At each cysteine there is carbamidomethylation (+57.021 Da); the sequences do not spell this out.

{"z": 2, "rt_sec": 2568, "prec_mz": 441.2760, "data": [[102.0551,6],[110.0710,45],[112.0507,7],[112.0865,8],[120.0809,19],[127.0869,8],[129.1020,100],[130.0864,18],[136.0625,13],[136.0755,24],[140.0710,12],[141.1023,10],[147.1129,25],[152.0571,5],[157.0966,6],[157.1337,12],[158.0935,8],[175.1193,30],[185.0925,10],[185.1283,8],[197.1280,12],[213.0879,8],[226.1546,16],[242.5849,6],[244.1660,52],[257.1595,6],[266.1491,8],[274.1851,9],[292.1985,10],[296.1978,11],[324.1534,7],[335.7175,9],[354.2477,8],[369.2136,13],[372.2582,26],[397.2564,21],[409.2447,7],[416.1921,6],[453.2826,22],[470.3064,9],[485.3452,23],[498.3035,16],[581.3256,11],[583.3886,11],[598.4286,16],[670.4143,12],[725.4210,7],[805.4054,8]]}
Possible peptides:
  (-17.03)-QTALLKPK - 0.99
PTMs: cyclisation to pyroglutamate on the N-terminus; Theoretical neutral mass: 880.5382 Da; Explained intensity: 41%; Bonds covered: 6 of 7; From protein: DNA-directed RNA polymerase subunit alpha (rpoA, Q1LI63); Position in protein: 2-9; Neutral mass: 880.537 Da
Explained peaks:
129.1020 y1-18
244.1660 y2
372.2582 y3
147.1129 y1
485.3452 y4
130.0864 y1-17
598.4286 y5
226.1546 y2-18
185.0925 a2
354.2477 y3-18
213.0879 b2

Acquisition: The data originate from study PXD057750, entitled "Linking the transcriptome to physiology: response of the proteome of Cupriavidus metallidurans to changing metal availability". Sample: Cupriavidus metallidurans CH34. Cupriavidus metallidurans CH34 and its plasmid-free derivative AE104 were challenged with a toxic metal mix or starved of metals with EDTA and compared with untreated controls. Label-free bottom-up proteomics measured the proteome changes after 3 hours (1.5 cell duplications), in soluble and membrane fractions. Protease: trypsin. The mass spectrometer used was Orbitrap Exploris 480, with HCD as the fragmentation method.